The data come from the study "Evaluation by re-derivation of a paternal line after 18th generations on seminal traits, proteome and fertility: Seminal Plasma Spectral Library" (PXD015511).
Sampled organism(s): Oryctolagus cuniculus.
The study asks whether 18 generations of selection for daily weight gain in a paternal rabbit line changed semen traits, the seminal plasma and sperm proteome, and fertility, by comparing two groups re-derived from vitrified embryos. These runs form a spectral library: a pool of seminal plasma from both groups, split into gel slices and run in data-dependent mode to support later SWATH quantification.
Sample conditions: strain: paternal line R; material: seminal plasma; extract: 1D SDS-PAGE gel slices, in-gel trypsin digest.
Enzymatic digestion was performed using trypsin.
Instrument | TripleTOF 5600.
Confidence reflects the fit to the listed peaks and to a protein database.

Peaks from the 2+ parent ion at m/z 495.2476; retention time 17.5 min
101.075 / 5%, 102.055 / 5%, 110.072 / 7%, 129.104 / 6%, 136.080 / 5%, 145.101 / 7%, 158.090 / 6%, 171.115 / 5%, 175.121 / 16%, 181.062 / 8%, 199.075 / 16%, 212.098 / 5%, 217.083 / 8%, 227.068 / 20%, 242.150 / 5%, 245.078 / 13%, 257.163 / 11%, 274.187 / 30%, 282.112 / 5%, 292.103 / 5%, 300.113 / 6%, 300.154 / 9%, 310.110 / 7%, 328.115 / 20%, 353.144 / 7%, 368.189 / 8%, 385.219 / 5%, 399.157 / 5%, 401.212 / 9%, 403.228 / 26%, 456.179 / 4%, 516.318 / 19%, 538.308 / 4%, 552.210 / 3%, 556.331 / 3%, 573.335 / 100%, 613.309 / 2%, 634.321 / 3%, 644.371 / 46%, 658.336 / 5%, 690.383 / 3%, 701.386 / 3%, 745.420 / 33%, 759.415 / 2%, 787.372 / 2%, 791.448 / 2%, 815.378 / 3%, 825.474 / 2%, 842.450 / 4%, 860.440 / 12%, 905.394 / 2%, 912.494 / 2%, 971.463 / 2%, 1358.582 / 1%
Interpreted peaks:
573.335 → y5
644.371 → y6
745.420 → y7
274.187 → y2
403.228 → y3
227.068 → b2-H2O
328.115 → b3-H2O
516.318 → y4
175.121 → y1
245.078 → b2
860.440 → y8
257.163 → y2-NH3
300.154 → internal-GLE
217.083 → a2
158.090 → y1-NH3
102.055 → a1
242.150 → internal-AGL
385.219 → y3-H2O
399.157 → b4-H2O
456.179 → b5-H2O
842.450 → y8-H2O
815.378 → b8
Interpretation: EDTAGLEVR (99%)
Modified residues: none
Elemental formula: C40H68N12O17
Calculated monoisotopic mass: 988.4825 Da
Share of listed intensity explained: 73%
Bonds covered: 8 of 8
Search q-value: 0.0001
Protein's organism: Oryctolagus cuniculus
Neutral mass: 988.481 Da
Residues whose order the peaks leave open: none